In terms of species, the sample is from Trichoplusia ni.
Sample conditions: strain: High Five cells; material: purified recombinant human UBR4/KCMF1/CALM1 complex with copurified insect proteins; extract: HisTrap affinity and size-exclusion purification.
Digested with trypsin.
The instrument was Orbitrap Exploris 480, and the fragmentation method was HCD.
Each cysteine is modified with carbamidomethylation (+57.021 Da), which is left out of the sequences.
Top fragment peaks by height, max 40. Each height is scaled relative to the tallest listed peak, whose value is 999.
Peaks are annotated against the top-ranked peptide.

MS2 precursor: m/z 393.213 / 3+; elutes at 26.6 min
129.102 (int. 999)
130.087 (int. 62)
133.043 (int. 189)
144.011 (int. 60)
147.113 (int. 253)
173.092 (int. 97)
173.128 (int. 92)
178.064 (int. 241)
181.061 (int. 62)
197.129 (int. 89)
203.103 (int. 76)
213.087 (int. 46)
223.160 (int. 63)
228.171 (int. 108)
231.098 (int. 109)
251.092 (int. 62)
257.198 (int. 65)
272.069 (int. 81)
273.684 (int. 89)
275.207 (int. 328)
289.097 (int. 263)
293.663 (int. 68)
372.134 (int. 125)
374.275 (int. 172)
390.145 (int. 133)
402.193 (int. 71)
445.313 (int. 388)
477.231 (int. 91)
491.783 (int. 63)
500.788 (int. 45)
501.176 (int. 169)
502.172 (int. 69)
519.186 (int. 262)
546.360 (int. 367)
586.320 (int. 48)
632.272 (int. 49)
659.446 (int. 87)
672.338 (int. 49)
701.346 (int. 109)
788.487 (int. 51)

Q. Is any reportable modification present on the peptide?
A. Modifications to report: none.

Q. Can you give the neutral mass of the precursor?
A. 1176.617 Da, obtained as 3 × (m/z − 1.00728).

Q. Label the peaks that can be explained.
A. y1 (147.113); y2 (275.207); y3 (374.275); y4 (445.313); y4++ (223.160); y5 (546.360); y5++ (273.684); y6 (659.446); y7 (788.487); b2 (289.097); b3 (390.145); b4 (519.186); b5 (632.272); y1-H2O (129.102); y1-NH3 (130.087); y2-H2O (257.198); y9-NH3++ (500.788); b2-NH3 (272.069); b3-H2O (372.134); b4-H2O (501.176); a1 (133.043); int TA (173.092); int TE-CO (203.103); int TE-H2O (213.087); int VK (228.171); int TE (231.098)

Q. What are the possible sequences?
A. CQTELTAVKK
Match confidence: 0.99

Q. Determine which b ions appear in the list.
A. b2, b3, b4 and b5.

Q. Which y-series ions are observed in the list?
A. y1, y2, y3, y4, y5, y6 and y7.